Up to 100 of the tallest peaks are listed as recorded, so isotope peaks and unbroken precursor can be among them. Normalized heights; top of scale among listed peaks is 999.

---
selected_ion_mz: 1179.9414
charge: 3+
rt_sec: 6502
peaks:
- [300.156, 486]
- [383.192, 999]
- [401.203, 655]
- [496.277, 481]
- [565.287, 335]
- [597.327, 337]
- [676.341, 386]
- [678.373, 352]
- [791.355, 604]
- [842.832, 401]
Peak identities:
mz,ion
676.341,y5
791.355,y6 +D
300.156,b3 +GEL
401.203,b4 +T
383.192,b4-H2O
496.277,b5-H2O
597.327,b6-H2O
Plausible peptides:
  GELTLTVASPIEVAVEENQVLVSRPDDERESR - 60%
Neutral mass: 3536.802 Da

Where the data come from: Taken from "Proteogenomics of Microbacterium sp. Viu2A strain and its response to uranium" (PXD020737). organism=Microbacterium sp. Experimental condition: strain: Viu2A. For digestion, trypsin was used. MS/MS acquired on Q Exactive HF.